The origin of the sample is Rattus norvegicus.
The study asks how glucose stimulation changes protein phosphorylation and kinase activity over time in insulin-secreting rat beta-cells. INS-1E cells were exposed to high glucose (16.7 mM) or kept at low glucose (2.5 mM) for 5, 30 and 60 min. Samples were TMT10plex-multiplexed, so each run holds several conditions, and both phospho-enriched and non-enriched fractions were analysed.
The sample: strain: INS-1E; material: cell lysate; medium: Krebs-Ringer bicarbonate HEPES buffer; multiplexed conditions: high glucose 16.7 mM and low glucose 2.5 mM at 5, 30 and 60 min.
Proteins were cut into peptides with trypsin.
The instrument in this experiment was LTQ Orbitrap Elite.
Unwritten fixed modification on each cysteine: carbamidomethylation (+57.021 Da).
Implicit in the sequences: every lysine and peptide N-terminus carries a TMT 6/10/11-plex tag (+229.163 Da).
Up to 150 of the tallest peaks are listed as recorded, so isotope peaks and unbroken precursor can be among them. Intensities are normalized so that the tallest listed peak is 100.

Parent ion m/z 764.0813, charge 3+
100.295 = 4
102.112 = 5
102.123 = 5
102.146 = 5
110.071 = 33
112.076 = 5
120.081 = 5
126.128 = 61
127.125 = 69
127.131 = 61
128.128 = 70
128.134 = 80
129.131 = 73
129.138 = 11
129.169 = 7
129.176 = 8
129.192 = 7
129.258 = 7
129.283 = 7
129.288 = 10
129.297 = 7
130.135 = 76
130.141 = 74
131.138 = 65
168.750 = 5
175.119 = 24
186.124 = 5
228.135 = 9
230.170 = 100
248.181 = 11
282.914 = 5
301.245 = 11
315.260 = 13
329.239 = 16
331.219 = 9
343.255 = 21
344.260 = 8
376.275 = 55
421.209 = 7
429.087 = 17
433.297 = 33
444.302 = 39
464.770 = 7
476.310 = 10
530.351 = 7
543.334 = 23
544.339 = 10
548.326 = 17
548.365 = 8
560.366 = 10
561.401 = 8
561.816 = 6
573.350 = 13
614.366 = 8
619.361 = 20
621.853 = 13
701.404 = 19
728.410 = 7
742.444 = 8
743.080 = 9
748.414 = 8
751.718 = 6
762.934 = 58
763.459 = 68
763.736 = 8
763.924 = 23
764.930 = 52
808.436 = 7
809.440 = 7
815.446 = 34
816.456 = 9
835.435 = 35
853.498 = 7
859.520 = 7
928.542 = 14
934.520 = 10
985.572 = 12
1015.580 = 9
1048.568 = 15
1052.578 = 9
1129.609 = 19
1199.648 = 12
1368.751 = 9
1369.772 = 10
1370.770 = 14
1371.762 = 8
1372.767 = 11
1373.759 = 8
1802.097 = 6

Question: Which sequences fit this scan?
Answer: TIEQNLSNINVSEADGK
Conf.: secure

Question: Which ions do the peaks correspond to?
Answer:
- reporter, 126.13
- reporter, 127.13
- reporter, 127.13
- reporter, 128.13
- reporter, 128.13
- reporter, 129.13
- reporter, 129.14
- reporter, 130.14
- reporter, 130.14
- reporter, 131.14
- intact tag, 230.17
- b1+, 331.22
- y1+, 376.28
- y2+, 433.30
- b2+, 444.30
- y3+, 548.33
- b3+, 573.35
- y4+, 619.36
- b4+, 701.40
- y5+, 748.41
- b5+, 815.45
- b5+ 13C, 816.46
- y6+, 835.44
- b6+, 928.54
- y7+, 934.52
- b7+, 1015.58
- y8+, 1048.57
- b8+, 1129.61

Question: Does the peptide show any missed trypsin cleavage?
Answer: No missed cleavages.

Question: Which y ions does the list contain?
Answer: y1, y2, y3, y4, y5, y6, y7 and y8.

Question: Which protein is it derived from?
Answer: Condensin complex subunit 2 (Ncaph, A0A8I5ZVL6), residues 233 to 249.